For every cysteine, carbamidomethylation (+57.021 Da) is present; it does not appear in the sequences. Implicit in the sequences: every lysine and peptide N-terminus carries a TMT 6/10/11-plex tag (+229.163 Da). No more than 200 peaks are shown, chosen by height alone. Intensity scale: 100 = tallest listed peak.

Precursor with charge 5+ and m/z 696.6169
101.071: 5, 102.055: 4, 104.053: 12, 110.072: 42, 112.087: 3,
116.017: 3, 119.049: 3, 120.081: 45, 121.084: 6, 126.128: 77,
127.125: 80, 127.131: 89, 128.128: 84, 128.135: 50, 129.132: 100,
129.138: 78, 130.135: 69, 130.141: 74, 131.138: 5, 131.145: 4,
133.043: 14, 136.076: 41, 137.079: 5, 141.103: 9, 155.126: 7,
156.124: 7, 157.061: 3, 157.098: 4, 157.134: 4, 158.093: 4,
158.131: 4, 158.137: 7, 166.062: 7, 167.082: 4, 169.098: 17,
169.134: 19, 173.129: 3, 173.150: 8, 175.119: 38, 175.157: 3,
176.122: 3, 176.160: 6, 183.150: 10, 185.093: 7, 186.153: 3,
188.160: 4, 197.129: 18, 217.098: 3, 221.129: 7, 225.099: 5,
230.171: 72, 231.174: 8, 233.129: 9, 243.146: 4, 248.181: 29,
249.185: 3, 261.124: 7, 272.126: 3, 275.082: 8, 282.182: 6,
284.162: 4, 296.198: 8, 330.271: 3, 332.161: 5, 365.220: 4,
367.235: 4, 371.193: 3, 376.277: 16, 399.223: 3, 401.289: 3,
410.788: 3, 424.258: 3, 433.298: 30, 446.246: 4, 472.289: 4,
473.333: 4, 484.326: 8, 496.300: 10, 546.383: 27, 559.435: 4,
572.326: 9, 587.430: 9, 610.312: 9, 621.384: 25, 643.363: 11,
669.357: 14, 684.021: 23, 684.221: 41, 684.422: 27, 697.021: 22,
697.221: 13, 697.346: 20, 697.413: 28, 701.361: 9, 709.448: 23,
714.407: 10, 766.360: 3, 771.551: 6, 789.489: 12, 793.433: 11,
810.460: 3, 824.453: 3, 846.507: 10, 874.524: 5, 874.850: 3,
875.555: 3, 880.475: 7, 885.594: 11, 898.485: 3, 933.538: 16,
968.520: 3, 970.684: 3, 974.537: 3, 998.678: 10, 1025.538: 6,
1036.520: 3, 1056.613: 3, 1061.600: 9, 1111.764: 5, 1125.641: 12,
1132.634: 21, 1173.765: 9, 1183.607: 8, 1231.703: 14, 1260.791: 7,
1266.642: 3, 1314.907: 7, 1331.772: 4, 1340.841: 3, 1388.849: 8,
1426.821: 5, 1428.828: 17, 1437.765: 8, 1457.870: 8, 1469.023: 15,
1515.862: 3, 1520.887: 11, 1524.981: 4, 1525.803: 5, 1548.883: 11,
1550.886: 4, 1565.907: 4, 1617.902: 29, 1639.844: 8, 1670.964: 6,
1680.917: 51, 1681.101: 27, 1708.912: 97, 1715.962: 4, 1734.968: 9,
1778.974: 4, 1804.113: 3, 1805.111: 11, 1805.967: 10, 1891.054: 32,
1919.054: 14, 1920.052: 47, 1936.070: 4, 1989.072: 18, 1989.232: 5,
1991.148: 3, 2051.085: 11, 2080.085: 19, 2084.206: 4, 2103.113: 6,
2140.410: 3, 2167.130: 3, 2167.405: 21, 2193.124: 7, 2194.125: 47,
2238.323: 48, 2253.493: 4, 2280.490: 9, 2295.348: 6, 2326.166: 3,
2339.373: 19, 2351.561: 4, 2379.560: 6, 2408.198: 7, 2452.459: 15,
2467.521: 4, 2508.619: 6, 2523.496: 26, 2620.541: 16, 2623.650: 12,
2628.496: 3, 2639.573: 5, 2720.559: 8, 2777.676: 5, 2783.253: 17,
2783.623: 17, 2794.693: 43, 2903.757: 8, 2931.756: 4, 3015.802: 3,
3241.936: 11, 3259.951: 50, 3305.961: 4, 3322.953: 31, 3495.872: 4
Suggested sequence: KIANLLKPDKEIVQDGDHM[Oxidation]IIR
Posterior probability: 90%
Formula: C144[13C]16H272N36[15N]4O42S
Intensity explained: 40%
Backbone bonds with an ion: 14 of 21
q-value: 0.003
Protein: Retinol-binding protein 1 (RBP1, P09455)
Position in protein: 32-53
Taxon: Homo sapiens
Precursor neutral mass: 3478.048 Da
Order taken from the database: I2-A3, P8-D9, K10-E11, Q14-D17
Peak labels: 175.119 y(1), 401.289 y(3), 587.430 b(1), 771.551 b(3), 885.594 b(4), 998.678 b(5), 1111.764 b(6), 1469.023 b(7), 1681.101 b(9), 2167.405 b(11), 2280.490 b(12), 2379.560 b(13), 2794.693 b(17), 2931.756 b(18), 158.093 y(1)-NH3, 484.326 y(4)-CH4SO, 621.384 y(5)-CH4SO, 793.433 y(7)-CH4SO, 1036.520 y(9)-CH4SO, 1734.968 y(13)-CH4SO, 2777.676 b(17)-NH3, 1388.849 b(17)-H2O(2+), 1457.870 b(18)-NH3(2+), 559.435 a(1), 970.684 a(5), 2351.561 a(13), 2903.757 a(18), 101.071 imm. Q, 102.055 imm. E, 104.053 imm. M, 110.072 imm. H, 112.087 imm. R-NH3, 230.171 whole tag, 126.128 reporter ion, 127.125 reporter ion, 127.131 reporter ion, 128.128 reporter ion, 128.135 reporter ion, 129.132 reporter ion, 129.138 reporter ion, 130.135 reporter ion, 130.141 reporter ion, 131.138 reporter ion, 131.145 reporter ion, 176.122 y(1) isotope, 231.174 whole tag isotope

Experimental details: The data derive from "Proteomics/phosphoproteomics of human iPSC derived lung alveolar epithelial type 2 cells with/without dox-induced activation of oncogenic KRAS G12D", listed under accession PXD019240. Organism(s): Homo sapiens. Recorded for this sample: strain: iPSC line with NKX2-1 GFP and SFTPC tdTomato reporters; material: iPSC-derived alveolar epithelial type 2 cells; genotype: doxycycline-inducible KRAS G12D in AAVS1; extract: whole proteome; tmt mix: doxycycline vs vehicle. Digestion was done with trypsin. Instrument: Q Exactive HF-X. Fragment m/z values are singly charged equivalents where a charge could be assigned, and as recorded otherwise.